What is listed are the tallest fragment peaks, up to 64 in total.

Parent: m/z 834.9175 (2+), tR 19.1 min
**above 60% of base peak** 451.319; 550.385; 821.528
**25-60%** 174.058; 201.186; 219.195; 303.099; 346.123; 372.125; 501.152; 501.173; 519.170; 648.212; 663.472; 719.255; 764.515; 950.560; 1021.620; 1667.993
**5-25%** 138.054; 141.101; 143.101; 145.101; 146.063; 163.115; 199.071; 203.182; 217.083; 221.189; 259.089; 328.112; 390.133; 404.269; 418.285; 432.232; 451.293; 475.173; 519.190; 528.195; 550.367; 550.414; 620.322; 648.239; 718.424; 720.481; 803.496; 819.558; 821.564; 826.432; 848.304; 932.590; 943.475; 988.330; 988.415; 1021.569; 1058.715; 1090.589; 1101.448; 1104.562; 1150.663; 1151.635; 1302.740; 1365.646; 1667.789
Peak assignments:
451.319  y1
550.385  y2
663.472  y3
764.515  y4
821.528  y5
1021.620  y7
1150.663  y8
174.058  b1
303.099  b2
390.133  b3
519.170  b4
648.212  b5
719.255  b6
848.304  b7
372.125  b3-H2O
501.173  b4-H2O
1101.448  b10-H2O
146.063  a1
199.071  int. ES-H2O
217.083  int. ES
328.112  int. ESE-H2O
346.123  int. ESE
Match: [Acetyl]-MESEEAEGTIVK[iTRAQ8plex], 0.99
Modifications: acetylation on the N-terminus and an iTRAQ 8-plex tag on K12
Molecular formula: C63[13C]7H117N16[15N]O27S
Calculated mass: 1667.8231 Da
Precursor error: -1.6 ppm
Precursor neutral mass: 1667.820 Da
Residues whose order the peaks leave open: none

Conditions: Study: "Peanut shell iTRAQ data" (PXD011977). Sample from Arachis hypogaea. The sample: run type: fraction series; material: shell; extract: high-pH reversed-phase peptide fraction; itraq channels: mixed treatment conditions. enzyme=trypsin. Mass spectrometer used: TripleTOF 5600.